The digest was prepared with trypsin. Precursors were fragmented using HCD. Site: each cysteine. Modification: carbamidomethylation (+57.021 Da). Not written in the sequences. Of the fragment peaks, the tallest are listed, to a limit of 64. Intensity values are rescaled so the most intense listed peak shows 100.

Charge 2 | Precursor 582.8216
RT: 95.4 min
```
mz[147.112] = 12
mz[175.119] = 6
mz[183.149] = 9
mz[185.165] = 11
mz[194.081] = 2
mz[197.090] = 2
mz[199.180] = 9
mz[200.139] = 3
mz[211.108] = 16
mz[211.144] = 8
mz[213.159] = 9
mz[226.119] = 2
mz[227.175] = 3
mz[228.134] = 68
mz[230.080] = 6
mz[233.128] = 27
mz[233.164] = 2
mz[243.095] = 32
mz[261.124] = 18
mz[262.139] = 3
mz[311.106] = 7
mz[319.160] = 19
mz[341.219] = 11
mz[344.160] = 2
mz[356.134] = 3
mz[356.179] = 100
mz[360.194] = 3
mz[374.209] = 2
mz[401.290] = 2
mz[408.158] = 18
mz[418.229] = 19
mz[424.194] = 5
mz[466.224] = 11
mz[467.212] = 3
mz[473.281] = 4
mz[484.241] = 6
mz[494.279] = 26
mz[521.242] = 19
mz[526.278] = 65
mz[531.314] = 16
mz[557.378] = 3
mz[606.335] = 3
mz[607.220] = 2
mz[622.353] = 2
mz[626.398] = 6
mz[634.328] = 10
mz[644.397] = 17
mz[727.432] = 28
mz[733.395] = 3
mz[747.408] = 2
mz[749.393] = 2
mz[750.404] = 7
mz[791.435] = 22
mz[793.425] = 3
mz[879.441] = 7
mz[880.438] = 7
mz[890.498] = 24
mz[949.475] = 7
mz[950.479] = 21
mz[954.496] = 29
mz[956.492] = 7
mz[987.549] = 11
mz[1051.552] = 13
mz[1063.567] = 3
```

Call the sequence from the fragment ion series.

With a charge of 2+, the precursor at m/z 582.8216 amounts to 1163.629 Da as a neutral molecule.

y series, C-terminal residue first, counted from water plus a proton (19.018):
y1 147.112: +128.094 = K
y2 262.139: +115.027 = D
y3 319.160: +57.021 = G
y4 418.229: +99.069 = V
y5 531.314: +113.085 = L/I
y6 644.397: +113.083 = L/I
y7 791.435: +147.038 = M(+15.99)
y8 954.496: +163.061 = Y
y9 1051.552: +97.056 = P
Going from the last y ion to the whole peptide (MH+): 113.08 = L/I

Series: b; read from: N-terminus; start: a proton (1.007):
b2 211.144: +210.137 = a gap that could be L/I + P
b3 374.209: +163.065 = Y
b4 521.242: +147.033 = M(+15.99)
b5 634.328: +113.086 = L/I
b6 747.408: +113.080 = L/I

Sequence matched: IPYM(+15.99)IIVGDK (theoretical mass 1163.626 Da). The steps do not tell L from I, so the letters chosen there are not shown by the ladders.

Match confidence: 0.99
Identified fragments: 147.112 -> y1; 183.149 -> a2; 211.144 -> b2; 262.139 -> y2; 319.160 -> y3; 374.209 -> b3; 408.158 -> internal-PYM(+15.99); 418.229 -> y4; 473.281 -> internal-M(+15.99)IIV; 494.279 -> y9-CH4SO++; 521.242 -> b4; 526.278 -> y9++; 531.314 -> y5; 606.335 -> a5; 634.328 -> b5; 644.397 -> y6; 727.432 -> y7-CH4SO; 733.395 -> internal-PYM(+15.99)IIV; 747.408 -> b6; 791.435 -> y7; 890.498 -> y8-CH4SO; 954.496 -> y8; 987.549 -> y9-CH4SO; 1051.552 -> y9